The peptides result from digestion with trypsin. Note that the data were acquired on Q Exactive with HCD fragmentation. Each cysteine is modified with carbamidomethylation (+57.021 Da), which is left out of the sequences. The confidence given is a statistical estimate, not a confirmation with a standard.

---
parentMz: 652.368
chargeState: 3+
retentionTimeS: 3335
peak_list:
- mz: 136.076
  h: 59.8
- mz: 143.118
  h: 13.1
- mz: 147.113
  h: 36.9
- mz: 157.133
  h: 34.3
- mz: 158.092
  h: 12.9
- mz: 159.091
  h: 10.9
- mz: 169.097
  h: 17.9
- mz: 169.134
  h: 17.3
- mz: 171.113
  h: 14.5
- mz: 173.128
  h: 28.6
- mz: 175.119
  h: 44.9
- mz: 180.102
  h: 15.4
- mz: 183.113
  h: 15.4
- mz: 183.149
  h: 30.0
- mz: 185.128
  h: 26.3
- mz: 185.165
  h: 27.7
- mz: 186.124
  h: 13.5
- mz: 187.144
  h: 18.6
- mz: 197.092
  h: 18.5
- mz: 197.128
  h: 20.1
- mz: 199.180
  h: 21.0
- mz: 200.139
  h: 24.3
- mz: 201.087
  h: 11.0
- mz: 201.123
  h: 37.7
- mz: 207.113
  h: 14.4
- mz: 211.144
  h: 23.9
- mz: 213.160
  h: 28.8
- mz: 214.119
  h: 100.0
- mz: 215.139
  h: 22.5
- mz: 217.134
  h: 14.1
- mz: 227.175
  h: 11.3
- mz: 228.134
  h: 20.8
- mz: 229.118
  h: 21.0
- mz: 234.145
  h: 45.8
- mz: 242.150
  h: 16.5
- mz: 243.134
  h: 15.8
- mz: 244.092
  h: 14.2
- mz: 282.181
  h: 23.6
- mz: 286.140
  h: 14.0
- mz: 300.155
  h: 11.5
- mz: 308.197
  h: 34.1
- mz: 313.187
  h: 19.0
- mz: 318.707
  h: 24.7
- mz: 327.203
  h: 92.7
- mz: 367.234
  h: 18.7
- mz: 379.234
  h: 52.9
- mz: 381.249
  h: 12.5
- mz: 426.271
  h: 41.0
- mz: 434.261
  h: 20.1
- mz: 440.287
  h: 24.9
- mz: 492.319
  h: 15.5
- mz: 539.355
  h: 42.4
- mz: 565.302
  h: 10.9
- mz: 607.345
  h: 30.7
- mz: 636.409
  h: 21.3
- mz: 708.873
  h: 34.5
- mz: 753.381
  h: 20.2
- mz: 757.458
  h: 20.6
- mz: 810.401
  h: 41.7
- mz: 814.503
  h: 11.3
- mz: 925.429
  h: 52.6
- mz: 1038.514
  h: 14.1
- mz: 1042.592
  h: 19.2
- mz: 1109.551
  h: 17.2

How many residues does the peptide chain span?
19 amino acid residues.

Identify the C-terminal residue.
Lysine, i.e. K.

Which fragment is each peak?
y1 +K 147.11 | y2 +S 234.15 | y4 +SI 434.26 | y5 +M 565.30 | y7 +TS 753.38 | y8 +G 810.40 | y9 +D 925.43 | y10 +I 1038.51 | y11 +A 1109.55 | y14++ +PPI 708.87 | b2 +VN 214.12 | b3 +I 327.20 | b4 +V 426.27 | b5 +I 539.36 | b6 +P 636.41 | b2-NH3 197.09 | a2 186.12 | PIA internal 282.18 | IDG internal 286.14 | AID internal 300.16 | IPP internal 308.20 | PPIA internal 379.23 | NIVI internal 440.29 | PPIAI internal 492.32 | PPIAID internal 607.35

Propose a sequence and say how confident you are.
* VNIVIPPIAIDGTSMSISK - firm, 99%

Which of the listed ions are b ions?
b2, b3, b4, b5 and b6.